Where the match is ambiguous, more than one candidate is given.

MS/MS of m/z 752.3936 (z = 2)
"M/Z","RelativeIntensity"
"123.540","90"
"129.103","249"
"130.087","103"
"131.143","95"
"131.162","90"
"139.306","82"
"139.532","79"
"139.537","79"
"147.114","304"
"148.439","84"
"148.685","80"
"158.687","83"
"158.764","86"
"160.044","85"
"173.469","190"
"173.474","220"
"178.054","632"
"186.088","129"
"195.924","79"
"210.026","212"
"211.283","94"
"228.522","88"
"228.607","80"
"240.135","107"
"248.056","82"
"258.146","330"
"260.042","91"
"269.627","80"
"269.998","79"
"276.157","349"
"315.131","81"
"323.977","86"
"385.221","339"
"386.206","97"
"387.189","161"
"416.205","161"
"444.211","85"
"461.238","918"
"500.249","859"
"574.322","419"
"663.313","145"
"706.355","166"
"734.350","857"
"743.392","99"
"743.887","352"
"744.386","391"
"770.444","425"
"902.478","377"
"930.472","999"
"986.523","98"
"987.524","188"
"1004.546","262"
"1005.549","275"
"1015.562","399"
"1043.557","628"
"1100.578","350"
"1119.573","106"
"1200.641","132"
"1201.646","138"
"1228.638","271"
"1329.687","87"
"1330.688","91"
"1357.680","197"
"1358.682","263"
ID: RIDDYAPVIGQEK
Confidence: 99%
Could also be: -
Error: -0.2 ppm
Neutral mass: 1502.773 Da
Residues whose order the peaks leave open: R1-D3
Labelled peaks:
y(1)+ 147.114
y(2)+ 276.157
y(4)+ 461.238
y(5)+ 574.322
y(7)+ 770.444
y(9)+ 1004.546
y(10)+ 1119.573
b(3)+ 385.221
b(4)+ 500.249
b(5)+ 663.313
b(6)+ 734.350
b(7)++ 416.205
b(8)+ 930.472
b(9)+ 1043.557
b(10)+ 1100.578
b(11)+ 1228.638
b(12)+ 1357.680
y(1)-H2O+ 129.103
y(1)-NH3+ 130.087
y(2)-H2O+ 258.146
y(3)-H2O+ 386.206
y(3)-NH3+ 387.189
y(4)-NH3+ 444.211
y(9)-NH3+ 987.524
a(6)+ 706.355
a(8)+ 902.478
a(9)+ 1015.562
a(11)+ 1200.641
a(12)+ 1329.687
p-H2O++ 743.392
p-NH3++ 743.887
internal GQ 186.088
internal GQE 315.131
p-NH3++ isotope 744.386
y(9)+ isotope 1005.549
a(11)+ isotope 1201.646
a(12)+ isotope 1330.688
b(12)+ isotope 1358.682

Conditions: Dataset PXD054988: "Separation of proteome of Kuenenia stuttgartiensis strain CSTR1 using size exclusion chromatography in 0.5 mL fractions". The biological material was derived from Candidatus Kuenenia stuttgartensis. Proteolytic enzyme: trypsin. Instrument: Orbitrap Fusion; fragmentation: HCD.